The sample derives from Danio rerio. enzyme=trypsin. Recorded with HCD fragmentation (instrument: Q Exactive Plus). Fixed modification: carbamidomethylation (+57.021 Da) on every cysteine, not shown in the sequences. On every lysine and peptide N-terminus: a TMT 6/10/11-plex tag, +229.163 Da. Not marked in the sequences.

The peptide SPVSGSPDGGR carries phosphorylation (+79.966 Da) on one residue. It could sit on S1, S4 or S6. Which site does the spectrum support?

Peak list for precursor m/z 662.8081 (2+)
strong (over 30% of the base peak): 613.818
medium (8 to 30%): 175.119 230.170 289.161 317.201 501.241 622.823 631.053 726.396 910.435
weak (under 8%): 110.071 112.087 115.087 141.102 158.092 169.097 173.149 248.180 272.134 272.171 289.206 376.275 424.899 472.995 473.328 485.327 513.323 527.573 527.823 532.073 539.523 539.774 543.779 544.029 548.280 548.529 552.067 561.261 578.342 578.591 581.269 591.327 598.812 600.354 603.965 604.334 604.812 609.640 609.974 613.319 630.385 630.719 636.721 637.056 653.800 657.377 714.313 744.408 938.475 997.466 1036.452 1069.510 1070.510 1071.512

The position is S6, as in SPVSGS[+79.9663]PDGGR. Compatible with b4 at 600.354 and b5 at 657.377: S6. Not compatible: S4. b1 at 317.201, b3 at 513.323 and b4 at 600.354: consistent with S6, not with S1.

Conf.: near certain, 99%
Peak assignments: 613.818 is parent-H3PO4^2+, 289.161 is y3, 501.241 is y5, 726.396 is b6-H3PO4, 317.201 is b1, 175.119 is y1, 230.170 is whole tag, 910.435 is y10-H3PO4, 938.475 is b8-H3PO4, 513.323 is b3, 112.087 is imm. R-NH3, 289.206 is a1, 158.092 is y1-NH3, 600.354 is b4, 653.800 is parent-H2O^2+, 657.377 is b5, 1036.452 is b8, 714.313 is y8-H3PO4, 272.134 is y3-NH3, 485.327 is a3